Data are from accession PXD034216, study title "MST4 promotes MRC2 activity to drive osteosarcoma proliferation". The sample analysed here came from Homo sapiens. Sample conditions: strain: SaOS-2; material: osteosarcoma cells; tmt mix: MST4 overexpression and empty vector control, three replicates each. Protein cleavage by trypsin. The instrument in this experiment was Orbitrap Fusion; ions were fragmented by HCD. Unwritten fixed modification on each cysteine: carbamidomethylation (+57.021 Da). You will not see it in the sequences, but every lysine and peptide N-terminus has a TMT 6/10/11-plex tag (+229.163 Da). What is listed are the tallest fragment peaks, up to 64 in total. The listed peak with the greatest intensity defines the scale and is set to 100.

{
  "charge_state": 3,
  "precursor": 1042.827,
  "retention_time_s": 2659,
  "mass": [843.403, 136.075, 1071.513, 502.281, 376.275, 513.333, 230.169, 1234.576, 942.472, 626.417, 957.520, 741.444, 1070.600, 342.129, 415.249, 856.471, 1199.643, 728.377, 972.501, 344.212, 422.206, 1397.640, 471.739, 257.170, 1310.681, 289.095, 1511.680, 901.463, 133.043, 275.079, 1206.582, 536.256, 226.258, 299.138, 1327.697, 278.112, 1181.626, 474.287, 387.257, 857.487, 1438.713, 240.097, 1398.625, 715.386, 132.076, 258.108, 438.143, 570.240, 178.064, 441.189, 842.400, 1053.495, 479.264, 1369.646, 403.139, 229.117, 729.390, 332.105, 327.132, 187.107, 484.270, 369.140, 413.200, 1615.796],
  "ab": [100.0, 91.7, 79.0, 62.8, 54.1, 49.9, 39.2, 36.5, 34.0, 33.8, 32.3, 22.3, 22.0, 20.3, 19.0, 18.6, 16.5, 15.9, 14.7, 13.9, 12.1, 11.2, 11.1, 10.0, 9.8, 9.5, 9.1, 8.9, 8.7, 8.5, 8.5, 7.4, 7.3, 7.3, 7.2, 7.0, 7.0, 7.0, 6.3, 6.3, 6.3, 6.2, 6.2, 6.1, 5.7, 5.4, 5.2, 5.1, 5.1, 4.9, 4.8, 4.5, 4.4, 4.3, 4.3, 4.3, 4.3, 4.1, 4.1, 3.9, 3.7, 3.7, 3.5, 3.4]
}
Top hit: NASPEDVEYYNCQQELTDDLHK, 99%
Calculated mass: 3125.4654 Da; Cleavages seen: 19 of 21
Fragment matches: 376.275 (y1 +K), 513.333 (y2 +H), 257.170 (y2(2+)), 626.417 (y3 +L), 741.444 (y4 +D), 856.471 (y5 +D), 957.520 (y6 +T), 479.264 (y6(2+)), 1070.600 (y7 +L), 1199.643 (y8 +E), 1327.697 (y9 +Q), 1615.796 (y11 +CQ), 344.212 (b1 +N), 415.249 (b2 +A), 502.281 (b3 +S), 728.377 (b5 +PE), 843.403 (b6 +D), 942.472 (b7 +V), 1071.513 (b8 +E), 1234.576 (b9 +Y), 1397.640 (b10 +Y), 1511.680 (b11 +N), 1181.626 (y8-H2O), 1310.681 (y9-NH3), 484.270 (b3-H2O), 1053.495 (b8-H2O), 387.257 (a2), 474.287 (a3), 1206.582 (a9), 1369.646 (a10), 229.117 (internal VE), 240.097 (internal QE-H2O), 258.108 (internal QE), 275.079 (internal NC), 278.112 (internal YN), 289.095 (internal CQ), 299.138 (internal YY-CO), 327.132 (internal YY), 332.105 (internal TDD), 342.129 (internal PED), 403.139 (internal NCQ), 438.143 (internal YNC), 570.240 (internal PEDVE), 133.043 (immonium C(cam)), 136.075 (immonium Y), 230.169 (intact tag)